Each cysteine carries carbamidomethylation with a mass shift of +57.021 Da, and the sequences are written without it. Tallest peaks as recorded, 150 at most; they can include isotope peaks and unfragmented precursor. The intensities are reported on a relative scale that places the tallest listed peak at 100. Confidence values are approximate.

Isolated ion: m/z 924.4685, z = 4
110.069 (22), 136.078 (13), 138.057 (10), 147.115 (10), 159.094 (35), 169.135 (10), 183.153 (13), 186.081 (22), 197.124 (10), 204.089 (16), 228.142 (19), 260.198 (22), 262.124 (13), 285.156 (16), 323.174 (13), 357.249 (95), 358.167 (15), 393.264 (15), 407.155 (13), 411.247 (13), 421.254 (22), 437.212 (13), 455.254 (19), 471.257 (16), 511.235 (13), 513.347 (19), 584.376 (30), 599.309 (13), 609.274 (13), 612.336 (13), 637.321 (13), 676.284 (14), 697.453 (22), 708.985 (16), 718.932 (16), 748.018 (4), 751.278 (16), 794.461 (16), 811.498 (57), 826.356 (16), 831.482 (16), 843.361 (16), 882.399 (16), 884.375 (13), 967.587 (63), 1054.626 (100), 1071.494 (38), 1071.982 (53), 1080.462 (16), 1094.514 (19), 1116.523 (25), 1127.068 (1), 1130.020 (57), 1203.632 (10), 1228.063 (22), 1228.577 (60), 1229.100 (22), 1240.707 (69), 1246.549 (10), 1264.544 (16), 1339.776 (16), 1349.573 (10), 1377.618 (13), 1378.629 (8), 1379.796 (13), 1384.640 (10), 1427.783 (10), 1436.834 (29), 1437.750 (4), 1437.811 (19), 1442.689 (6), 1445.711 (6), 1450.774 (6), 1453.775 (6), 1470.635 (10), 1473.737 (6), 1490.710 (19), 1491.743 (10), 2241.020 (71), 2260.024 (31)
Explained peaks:
147.115: y(1) +K
260.198: y(2) +L
357.249: y(3) +P
513.347: y(5) +GV
584.376: y(6) +A
697.453: y(7) +I
811.498: y(8) +N
967.587: y(10) +GV
1054.626: y(11) +S
1240.707: y(12) +W
1339.776: y(13) +V
1436.834: y(14) +P
421.254: b(4)
637.321: b(6) +SE
884.375: b(8) +SC
511.235: b(9)^2 +H
1264.544: b(11) +GW
1377.618: b(12) +I
1490.710: b(13) +L
1080.462: b(20)^2
1130.020: b(21)^2 +V
1228.063: b(23)^2 +PV
1442.689: b(27)^2
794.461: y(8)-NH3
612.336: y(12)-NH3^2
1246.549: b(11)-H2O
1071.494: b(20)-H2O^2
2241.020: b(21)-H2O
437.212: int. LGEH
110.069: Imm-H
159.094: Imm-W
1378.629: b(12) M+1
Rank 1: LGIHSESCHGWILGEHGDSSVPVWSGVNIAGVPLK
Confidence: firm, 99%
Modified residues: only the fixed ones; Molecular formula: C165H252N46O49S; Theoretical neutral mass: 3693.8362 Da; Share of listed intensity explained: 57%; Cleavages seen: 20 of 34; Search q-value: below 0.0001; Source protein: L-lactate dehydrogenase (LDHAL6B, A0A0K0KW08); Taxon: Sus scrofa; Observed mass: 3693.845 Da

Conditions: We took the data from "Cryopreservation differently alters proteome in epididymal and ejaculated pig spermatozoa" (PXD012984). Organism(s): Sus scrofa domesticus. Experimental condition: material: spermatozoa. The protein sample was treated with trypsin for digestion. The instrument used was TripleTOF 5600.